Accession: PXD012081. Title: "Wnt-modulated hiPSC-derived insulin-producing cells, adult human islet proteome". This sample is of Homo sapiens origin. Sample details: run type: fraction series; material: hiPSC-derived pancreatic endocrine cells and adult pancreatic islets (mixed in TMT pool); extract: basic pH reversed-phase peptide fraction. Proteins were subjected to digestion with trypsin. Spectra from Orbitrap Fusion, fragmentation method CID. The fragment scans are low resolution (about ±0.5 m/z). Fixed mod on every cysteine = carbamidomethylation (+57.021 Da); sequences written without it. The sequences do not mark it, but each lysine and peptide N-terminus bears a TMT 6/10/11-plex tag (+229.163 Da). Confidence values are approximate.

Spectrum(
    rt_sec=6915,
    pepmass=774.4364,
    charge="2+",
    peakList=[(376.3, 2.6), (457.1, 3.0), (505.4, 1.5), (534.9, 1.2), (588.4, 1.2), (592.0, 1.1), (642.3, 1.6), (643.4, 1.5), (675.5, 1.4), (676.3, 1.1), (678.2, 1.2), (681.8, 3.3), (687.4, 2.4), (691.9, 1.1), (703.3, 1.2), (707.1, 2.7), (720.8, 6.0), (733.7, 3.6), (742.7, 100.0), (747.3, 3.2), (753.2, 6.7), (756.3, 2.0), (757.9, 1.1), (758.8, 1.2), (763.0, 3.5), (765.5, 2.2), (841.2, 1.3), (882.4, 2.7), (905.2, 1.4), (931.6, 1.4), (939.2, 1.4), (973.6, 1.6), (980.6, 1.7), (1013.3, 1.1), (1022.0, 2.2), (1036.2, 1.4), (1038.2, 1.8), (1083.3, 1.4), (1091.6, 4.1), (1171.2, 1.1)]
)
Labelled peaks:
p-H2O^2+: 765.5
Sequences that fit:
- M[Oxidation]ANLTELELIR: 90%
Formula: C64[13C]4H119N16[15N]O21S; Monoisotopic mass: 1546.8592 Da; Explained intensity: 1%; Backbone bonds with an ion: 0 of 10; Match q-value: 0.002; Source protein: Volume-regulated anion channel subunit LRRC8A (LRRC8A, Q8IWT6); Protein positions: 590-600; Species: Homo sapiens; Observed mass: 1546.858 Da